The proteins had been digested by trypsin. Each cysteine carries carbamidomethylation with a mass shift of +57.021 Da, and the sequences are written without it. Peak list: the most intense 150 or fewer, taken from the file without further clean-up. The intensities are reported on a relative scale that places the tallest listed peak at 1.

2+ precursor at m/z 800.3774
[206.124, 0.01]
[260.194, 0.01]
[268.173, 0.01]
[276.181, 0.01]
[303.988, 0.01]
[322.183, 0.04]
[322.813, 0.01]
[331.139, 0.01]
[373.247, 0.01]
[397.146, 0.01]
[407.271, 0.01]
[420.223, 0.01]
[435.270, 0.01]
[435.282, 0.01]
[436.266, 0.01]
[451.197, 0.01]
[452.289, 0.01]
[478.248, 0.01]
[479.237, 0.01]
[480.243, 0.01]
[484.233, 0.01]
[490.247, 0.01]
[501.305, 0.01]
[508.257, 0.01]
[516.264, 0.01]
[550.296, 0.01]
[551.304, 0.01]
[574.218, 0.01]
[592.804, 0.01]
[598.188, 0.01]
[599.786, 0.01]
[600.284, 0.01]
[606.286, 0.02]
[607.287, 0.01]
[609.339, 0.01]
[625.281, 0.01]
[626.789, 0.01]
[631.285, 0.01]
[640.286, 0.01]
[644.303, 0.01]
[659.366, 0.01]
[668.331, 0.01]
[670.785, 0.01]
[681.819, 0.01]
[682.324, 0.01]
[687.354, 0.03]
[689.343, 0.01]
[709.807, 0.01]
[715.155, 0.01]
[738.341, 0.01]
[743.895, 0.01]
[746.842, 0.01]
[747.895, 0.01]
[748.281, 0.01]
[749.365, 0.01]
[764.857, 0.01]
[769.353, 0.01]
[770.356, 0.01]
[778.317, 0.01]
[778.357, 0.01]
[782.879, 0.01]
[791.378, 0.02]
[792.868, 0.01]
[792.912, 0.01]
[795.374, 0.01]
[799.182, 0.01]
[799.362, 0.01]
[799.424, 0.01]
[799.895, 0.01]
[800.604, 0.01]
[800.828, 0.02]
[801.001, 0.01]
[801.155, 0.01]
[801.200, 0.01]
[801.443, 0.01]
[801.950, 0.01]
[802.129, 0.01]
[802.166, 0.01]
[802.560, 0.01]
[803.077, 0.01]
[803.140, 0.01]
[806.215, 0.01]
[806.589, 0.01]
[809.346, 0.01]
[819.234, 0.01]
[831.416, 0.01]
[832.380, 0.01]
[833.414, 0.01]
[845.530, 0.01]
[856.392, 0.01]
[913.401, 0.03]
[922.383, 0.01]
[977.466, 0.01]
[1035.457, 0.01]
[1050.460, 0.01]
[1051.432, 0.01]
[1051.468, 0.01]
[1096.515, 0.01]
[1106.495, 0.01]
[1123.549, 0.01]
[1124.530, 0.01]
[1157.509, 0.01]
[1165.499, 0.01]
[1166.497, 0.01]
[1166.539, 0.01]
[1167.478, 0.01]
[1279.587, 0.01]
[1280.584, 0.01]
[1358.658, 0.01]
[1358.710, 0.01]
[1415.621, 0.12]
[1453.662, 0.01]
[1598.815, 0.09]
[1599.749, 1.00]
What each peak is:
260.194,y2
322.183,b3
407.271,a4
420.223,y3
435.270,b4
550.296,b5
606.286,y5
607.287,y5 iso1
631.285,y11-NH3^2
670.785,b12^2
687.354,b6
764.857,y13^2
769.353,y6
791.378,p-H2O^2
831.416,b8
856.392,y7
913.401,y8
1050.460,y9
1165.499,y10
1415.621,y12
1453.662,b13
1599.749,p
Sequences that fit: {"ALHLDHGSYEGCLK": "fairly high, 90%"}
Modifications: only the fixed ones
Calculated monoisotopic mass: 1598.7511 Da
Error: -6.8 ppm
Matched intensity: 73%
Bonds covered: 12 of 13
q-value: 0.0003
Neutral mass: 1598.740 Da
Peptide ends: one end was not made by the enzyme
Order not shown by the fragments: E10-G11